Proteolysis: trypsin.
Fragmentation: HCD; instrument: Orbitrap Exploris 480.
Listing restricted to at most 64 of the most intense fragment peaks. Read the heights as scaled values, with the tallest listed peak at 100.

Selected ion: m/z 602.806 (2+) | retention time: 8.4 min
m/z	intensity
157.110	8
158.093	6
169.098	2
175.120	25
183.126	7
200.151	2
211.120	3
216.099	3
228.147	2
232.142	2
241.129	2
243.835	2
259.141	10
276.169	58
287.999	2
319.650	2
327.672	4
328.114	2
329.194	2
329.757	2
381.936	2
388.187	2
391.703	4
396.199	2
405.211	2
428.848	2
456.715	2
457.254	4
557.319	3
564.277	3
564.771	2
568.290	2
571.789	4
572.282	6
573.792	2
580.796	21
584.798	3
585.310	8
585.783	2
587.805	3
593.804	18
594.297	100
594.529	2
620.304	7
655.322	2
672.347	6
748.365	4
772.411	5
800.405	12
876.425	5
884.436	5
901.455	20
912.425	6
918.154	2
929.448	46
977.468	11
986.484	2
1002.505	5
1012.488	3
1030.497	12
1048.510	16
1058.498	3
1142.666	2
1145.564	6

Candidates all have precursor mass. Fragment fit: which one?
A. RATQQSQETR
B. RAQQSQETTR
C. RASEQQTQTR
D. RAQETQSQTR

Option A, RATQQSQETR.

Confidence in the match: firm
Assigned peaks: 157.110 y1-H2O | 158.093 y1-NH3 | 175.120 y1 | 200.151 a2 | 211.120 b2-NH3 | 216.099 int(QS) | 228.147 b2 | 259.141 y2-NH3 | 276.169 y2 | 327.672 b6-H2O²⁺ | 329.194 b3 | 388.187 y3-NH3 | 391.703 b7-H2O²⁺ | 405.211 y3 | 456.715 b8-NH3²⁺ | 457.254 b4 | 557.319 a5 | 568.290 b5-NH3 | 585.310 b5 | 593.804 precursor-H2O²⁺ | 594.297 precursor-NH3²⁺ | 620.304 y5 | 655.322 b6-NH3 | 672.347 b6 | 748.365 y6 | 772.411 a7 | 800.405 b7 | 876.425 y7 | 901.455 a8 | 912.425 b8-NH3 | 929.448 b8 | 977.468 y8 | 1002.505 a9 | 1012.488 b9-H2O | 1030.497 b9 | 1048.510 y9